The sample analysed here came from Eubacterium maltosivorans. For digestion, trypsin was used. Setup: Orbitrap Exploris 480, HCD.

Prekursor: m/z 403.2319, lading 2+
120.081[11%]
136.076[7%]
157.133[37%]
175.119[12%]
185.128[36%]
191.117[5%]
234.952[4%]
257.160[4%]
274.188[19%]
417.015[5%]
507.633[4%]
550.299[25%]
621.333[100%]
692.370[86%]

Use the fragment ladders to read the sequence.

In neutral form, the 2+ precursor at m/z 403.2319 has a mass of 804.449 Da.

y ladder, read from the C-terminal end, beginning with water plus a proton (19.018):
y1 175.119: +156.101 = R
y2 274.188: +99.069 = V
y4 550.299: +276.111 = a gap that may be E + F (this step gives no order)
y5 621.333: +71.034 = A
y6 692.370: +71.037 = A
Difference between MH+ and the last y ion: 113.09 = L/I

Partial sequence: LAA<276.111>VR. Mass does not tell L from I, so L stands for either.

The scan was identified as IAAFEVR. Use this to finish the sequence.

276.111 = FE (calculated 276.111)
Total: 804.449 Da calculated, 804.449 Da from the precursor.

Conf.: very high
Peak labels:
m/z 621.333: y5
m/z 692.370: y6
m/z 157.133: a2
m/z 185.128: b2
m/z 550.299: y4
m/z 274.188: y2
m/z 175.119: y1
m/z 120.081: immonium F
m/z 257.160: y2-NH3